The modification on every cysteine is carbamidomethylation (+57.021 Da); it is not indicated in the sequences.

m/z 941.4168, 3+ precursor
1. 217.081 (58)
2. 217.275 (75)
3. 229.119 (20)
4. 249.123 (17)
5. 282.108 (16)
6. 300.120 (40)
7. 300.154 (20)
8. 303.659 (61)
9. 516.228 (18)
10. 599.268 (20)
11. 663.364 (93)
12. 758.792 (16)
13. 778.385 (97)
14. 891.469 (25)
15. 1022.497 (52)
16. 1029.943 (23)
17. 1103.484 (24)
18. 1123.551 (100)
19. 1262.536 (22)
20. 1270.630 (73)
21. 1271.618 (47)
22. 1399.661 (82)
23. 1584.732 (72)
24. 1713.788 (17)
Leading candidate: DAIDTTFTDEEGQEFTMIDTAGMRK (very high, 98%)
Calculated monoisotopic mass: 2821.2422 Da
Mass error: -4.8 ppm
Cleavages seen: 13 of 24
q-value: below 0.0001
Protein: GTPase Der (der, Q8DS90)
Protein's organism: Streptococcus mutans
Residues the ladder does not order: D1-I3, D4-T5, T8-E10, G12-Q13, T20-K25
What each peak is: internal DT (217.08), internal ID (229.12), internal TF (249.12), b3 (300.15), b5 (516.23), b6-H2O (599.27), y6 (663.36), y7 (778.39), y8 (891.47), y9 (1022.50), y18 2+ (1029.94), y19 2+ (1103.48), y10 (1123.55), y11 (1270.63), y12 (1399.66), y14 (1584.73), y15 (1713.79)

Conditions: The sample material stems from Streptococcus mutans serotype C. Experimental condition: material: cytoplasmic membrane; medium: Terleckyj defined medium; genotype: wild type. Peptides were generated by digestion with trypsin. The mass spectrometer was Q Exactive HF.